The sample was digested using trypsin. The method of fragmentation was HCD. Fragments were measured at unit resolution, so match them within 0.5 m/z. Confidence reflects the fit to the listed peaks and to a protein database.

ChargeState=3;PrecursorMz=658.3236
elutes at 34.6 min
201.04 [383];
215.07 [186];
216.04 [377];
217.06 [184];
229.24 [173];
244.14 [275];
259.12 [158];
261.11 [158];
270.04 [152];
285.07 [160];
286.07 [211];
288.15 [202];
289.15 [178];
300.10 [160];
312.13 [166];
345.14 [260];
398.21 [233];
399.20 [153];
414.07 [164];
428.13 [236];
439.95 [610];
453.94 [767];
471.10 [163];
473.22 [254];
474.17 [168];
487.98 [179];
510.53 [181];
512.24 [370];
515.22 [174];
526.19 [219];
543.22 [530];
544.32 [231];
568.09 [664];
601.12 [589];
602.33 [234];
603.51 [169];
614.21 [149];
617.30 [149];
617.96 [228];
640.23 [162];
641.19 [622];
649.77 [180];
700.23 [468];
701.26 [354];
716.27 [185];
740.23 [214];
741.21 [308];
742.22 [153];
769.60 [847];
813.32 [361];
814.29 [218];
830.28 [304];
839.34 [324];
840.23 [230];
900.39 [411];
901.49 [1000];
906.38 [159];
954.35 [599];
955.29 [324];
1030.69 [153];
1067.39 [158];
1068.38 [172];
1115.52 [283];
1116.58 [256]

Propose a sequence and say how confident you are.
LTGRDPEHIDVVEAYCR
Chance of being right: 0.99

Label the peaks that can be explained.
512.24 y4, 641.19 y5, 740.23 y6, 839.34 y7, 954.35 y8, 1067.39 y9, 716.27 y12^2, 215.07 b2, 428.13 b4, 543.22 b5, 640.23 b6, 906.38 b8, 453.94 b8^2, 617.30 b11^2, 900.39 b16^2, 526.19 b5-NH3, 244.14 a3, 515.22 a5, 568.09 y14^3 or b10^2, 544.32 b5+i, 955.29 y8+i

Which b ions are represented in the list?
b2, b4, b5, b6, b8, b11 and b16.